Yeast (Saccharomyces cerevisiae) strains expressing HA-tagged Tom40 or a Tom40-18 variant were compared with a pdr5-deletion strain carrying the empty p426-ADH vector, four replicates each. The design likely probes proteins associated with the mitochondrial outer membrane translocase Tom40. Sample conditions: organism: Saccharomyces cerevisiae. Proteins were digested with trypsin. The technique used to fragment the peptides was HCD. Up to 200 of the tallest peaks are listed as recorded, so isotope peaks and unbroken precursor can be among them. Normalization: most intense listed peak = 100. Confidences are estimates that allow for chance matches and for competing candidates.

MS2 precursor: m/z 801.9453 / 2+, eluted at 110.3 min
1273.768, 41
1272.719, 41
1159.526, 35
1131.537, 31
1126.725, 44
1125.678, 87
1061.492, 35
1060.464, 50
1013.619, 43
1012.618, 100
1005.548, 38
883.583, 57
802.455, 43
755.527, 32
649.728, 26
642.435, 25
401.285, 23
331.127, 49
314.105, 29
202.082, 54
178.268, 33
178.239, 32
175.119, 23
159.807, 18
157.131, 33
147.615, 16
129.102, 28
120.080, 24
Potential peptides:
#1 NSEFLEQLQLLLR - 99%
Modified residues: none
Elemental formula: C72H119N19O22
Backbone bonds with an ion: 9 of 12
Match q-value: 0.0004
Peaks accounted for: y(1) = 175.12; y(3) = 401.29; y(5) = 642.44; y(6) = 755.53; y(7) = 883.58; y(8) = 1012.62; y(9) = 1125.68; b(2) = 202.08; b(3) = 331.13; b(3)-NH3 = 314.11; Imm-F = 120.08; y(8) 13C = 1013.62